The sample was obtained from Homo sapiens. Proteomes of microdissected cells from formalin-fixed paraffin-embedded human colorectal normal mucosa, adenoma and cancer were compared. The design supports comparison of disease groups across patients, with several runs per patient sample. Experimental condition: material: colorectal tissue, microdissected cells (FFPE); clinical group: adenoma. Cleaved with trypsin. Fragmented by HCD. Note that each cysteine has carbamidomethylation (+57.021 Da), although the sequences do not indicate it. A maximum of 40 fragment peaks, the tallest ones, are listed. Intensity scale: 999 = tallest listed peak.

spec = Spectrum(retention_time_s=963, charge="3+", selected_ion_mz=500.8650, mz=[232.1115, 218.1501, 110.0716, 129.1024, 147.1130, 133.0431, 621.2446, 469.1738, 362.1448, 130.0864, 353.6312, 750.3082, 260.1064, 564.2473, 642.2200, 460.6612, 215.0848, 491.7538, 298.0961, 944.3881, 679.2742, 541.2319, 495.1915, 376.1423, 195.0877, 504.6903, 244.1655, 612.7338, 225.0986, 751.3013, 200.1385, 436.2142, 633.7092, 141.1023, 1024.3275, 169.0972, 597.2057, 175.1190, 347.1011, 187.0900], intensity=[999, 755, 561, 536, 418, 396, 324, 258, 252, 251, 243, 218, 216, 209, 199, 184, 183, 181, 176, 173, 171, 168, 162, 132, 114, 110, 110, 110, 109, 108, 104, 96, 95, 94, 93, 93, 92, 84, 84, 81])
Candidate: CVCHGHADACDAK
Chance of being right: 99%
Modified residues: only the fixed ones | Molecular formula: C57H89N21O21S3 | Mass error: +1.8 ppm | Explained intensity: 77% | From protein: Laminin subunit alpha-5 (LAMA5, O15230) | Location: 300-312 | Species: Homo sapiens | Stretches of unproven order: C1-V2, G5-H6, C10-D11
Matched peaks: imm. H = 110.0716 | y1-18 = 129.1024 | y1-17 = 130.0864 | a1 = 133.0431 | y1 = 147.1130 | HG internal = 195.0877 | y2-18 = 200.1385 | y2 = 218.1501 | a2 = 232.1115 | b2 = 260.1064 | CH internal = 298.0961 | DAC internal = 347.1011 | b6^2+ = 376.1423 | b8^2+ = 469.1738 | precursor-17^3+ = 495.1915 | b9^2+ = 504.6903 | y10^2+ = 541.2319 | y5 = 564.2473 | y11-17^2+ = 612.7338 | y11^2+ = 621.2446 | b11^2+ = 642.2200 | y6 = 679.2742 | y7 = 750.3082 | y9 = 944.3881